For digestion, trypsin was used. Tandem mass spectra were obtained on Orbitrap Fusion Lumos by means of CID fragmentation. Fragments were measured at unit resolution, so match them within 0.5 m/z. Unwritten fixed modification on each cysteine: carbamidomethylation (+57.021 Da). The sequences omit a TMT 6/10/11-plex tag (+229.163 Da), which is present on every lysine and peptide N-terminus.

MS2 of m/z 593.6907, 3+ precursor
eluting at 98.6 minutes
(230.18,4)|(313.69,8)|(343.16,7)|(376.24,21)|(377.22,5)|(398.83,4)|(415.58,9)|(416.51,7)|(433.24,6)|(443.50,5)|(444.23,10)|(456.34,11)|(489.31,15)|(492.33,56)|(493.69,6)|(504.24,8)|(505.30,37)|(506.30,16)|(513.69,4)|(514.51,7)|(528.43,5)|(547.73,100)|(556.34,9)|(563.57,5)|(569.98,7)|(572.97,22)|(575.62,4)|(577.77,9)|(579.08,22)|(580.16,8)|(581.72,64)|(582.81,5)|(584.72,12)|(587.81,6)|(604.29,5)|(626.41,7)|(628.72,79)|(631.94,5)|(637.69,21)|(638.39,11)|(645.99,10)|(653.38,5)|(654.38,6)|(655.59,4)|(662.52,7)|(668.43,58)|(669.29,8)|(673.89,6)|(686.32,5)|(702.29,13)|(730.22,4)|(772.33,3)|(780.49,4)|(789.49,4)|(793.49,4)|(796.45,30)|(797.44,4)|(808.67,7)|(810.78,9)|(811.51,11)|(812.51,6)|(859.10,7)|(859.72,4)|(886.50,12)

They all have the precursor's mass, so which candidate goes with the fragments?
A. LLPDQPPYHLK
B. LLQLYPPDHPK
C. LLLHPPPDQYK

Choice A (LLPDQPPYHLK).

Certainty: high, 99%
Matched peaks:
343.16 → b1
376.24 → y1
377.22 → y1 isotope
444.23 → y5(2+)
456.34 → b2
489.31 → y2
492.33 → y6(2+)
556.34 → y7(2+)
577.77 → b8(2+)
626.41 → y3
645.99 → b9(2+)
662.52 → y9(2+)
668.43 → b4
669.29 → b4 isotope
702.29 → b10(2+)
789.49 → y4
796.45 → b5
797.44 → b5 isotope
886.50 → y5